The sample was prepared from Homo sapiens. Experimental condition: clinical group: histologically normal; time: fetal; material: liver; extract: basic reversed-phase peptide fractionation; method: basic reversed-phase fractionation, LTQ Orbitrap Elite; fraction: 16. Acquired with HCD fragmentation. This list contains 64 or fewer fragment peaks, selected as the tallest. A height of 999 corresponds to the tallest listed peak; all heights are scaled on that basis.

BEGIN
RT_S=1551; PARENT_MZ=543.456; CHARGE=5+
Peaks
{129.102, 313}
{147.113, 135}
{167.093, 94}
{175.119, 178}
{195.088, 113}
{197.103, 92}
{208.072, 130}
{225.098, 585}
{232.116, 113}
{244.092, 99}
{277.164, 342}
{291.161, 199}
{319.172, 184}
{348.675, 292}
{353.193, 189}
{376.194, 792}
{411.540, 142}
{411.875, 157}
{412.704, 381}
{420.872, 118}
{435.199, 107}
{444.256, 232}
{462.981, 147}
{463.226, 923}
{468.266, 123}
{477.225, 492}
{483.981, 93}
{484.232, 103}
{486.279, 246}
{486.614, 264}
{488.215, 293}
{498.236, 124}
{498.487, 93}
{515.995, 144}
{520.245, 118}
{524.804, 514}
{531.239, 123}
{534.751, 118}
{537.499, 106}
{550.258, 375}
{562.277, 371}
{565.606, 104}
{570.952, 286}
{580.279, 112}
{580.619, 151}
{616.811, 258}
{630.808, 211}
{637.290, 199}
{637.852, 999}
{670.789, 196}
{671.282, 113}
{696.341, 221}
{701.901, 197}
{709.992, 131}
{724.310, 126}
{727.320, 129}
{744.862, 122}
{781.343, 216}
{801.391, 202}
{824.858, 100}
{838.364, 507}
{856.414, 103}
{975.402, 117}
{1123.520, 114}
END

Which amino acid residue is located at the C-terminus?
It is arginine (R).

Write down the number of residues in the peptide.
Peptide length = 26 residues.

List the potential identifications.
1. RVSTHDQELGHLNNHHGGSSSSGGSR - 0.99

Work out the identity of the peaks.
167.09  internal GH-28
175.12  y1
195.09  internal GH
232.12  y5(2+)
244.09  internal DQ
291.16  b5(2+)
319.17  y3
348.68  b6(2+)
376.19  y4
412.70  b7(2+)
420.87  b11(3+)
444.26  b4
463.23  y5
477.23  b8(2+)
488.22  y11(2+)
550.26  y6
562.28  b10(2+)
580.28  b15(3+)
580.62  b15(3+)+i
630.81  b11(2+)
637.29  y7
670.79  y14(2+)
696.34  b6
781.34  y9
801.39  b14(2+)
838.36  y10

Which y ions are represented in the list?
y1, y3, y4, y5, y6, y7, y9, y10, y11 and y14.

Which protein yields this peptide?
EMILIN-1 (EMILIN1, Q9Y6C2), residues 250 to 275.